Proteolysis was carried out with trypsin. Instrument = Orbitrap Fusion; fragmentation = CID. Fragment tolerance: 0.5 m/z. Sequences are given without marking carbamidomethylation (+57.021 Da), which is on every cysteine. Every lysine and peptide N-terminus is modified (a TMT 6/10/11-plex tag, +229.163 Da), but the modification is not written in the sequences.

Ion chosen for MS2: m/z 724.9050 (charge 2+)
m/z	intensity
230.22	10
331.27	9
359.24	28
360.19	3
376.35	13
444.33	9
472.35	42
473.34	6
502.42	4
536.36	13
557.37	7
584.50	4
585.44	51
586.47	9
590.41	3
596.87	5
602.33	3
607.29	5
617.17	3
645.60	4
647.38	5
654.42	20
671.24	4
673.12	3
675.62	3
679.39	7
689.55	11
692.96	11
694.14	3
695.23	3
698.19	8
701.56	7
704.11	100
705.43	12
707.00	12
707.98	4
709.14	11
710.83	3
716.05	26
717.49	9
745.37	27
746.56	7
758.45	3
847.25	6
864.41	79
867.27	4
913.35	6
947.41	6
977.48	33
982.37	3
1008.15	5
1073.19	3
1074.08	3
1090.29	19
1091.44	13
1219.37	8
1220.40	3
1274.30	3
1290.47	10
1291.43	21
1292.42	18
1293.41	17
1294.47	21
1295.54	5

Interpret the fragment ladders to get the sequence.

Neutral mass 1447.795 Da (precursor m/z 724.9050, 2+).

Starting from water plus a proton (19.018), the y series reads from the C-terminus:
y1 376.35: +357.33 = K(+229.16)
y2 536.36: +160.01 = C(+57.02)
y3 607.29: +70.93 = A
y5 864.41: +257.12 = a gap that fits A + W, or C(+57.02) + P, or E + Q, or R + T (order open)
y6 977.48: +113.07 = L/I
Remaining mass between the last y ion and MH+: 471.32 = a gap that fits E + L/I, or N + Q, after taking off the terminal +229.16 (order open)

b ions, from the N-terminus, starting at a proton (1.007):
b1 359.24: +358.23 = E with the terminal +229.16
b2 472.35: +113.11 = L/I
b3 585.44: +113.09 = L/I
b4 745.37: +159.93 = C(+57.02)

Joining the ladders at b 745.37 and y 607.29: 97.15 = P

ELICPACK is the matched peptide, and its calculated mass is 1447.793 Da. These steps cannot tell L from I.

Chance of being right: 0.99
Explained peaks: 376.35 y1, 536.36 y2, 607.29 y3, 864.41 y5, 977.48 y6, 359.24 b1, 472.35 b2, 585.44 b3, 745.37 b4, 590.41 y3-NH3, 331.27 a1, 444.33 a2, 557.37 a3, 716.05 parent-H2O++, 360.19 b1 M+1, 473.34 b2 M+1, 586.47 b3 M+1, 746.56 b4 M+1